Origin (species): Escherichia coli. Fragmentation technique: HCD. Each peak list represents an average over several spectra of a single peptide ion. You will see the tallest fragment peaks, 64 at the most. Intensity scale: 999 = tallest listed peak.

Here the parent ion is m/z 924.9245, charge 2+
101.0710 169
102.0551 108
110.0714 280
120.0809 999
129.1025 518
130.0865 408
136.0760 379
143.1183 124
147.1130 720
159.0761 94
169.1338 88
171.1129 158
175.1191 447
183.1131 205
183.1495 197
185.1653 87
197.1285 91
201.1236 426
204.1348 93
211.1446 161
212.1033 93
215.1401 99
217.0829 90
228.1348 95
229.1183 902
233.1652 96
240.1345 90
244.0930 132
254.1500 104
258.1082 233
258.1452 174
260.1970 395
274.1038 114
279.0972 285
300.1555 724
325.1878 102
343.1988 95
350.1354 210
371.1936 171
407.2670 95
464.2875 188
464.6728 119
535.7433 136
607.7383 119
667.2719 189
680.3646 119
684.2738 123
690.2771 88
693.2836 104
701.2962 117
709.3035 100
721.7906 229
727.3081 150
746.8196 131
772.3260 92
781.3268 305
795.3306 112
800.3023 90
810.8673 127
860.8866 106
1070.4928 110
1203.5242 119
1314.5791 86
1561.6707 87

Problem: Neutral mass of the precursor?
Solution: Multiplying (m/z − 1.00728) by 2 gives a neutral mass of 1847.834 Da.

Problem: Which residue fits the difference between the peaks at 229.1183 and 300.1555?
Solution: A gap of 71.0372 fits alanine (A), residue mass 71.0371.

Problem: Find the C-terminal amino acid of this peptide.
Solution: K (lysine).

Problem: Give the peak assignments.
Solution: 147.1130: y1, 260.1970: y2, 407.2670: y3, 464.2875: y4, 680.3646: y6, 1203.5242: y11, 810.8673: y15 2+, 229.1183: b2, 300.1555: b3, 371.1936: b4, 129.1025: y1-H2O, 130.0865: y1-NH3, 201.1236: a2, 343.1988: a4, 143.1183: int VA-CO, 159.0761: int AS, 171.1129: int VA, 217.0829: int SE, 258.1082: int DAA, 274.1038: int SEG, 101.0710: imm. Q, 102.0551: imm. E, 120.0809: imm. F

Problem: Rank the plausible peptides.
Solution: IDAAFQDEVAASEGFLK with a potassium ion in place of a proton (+37.956 Da); the site is not settled
ID confidence: 99%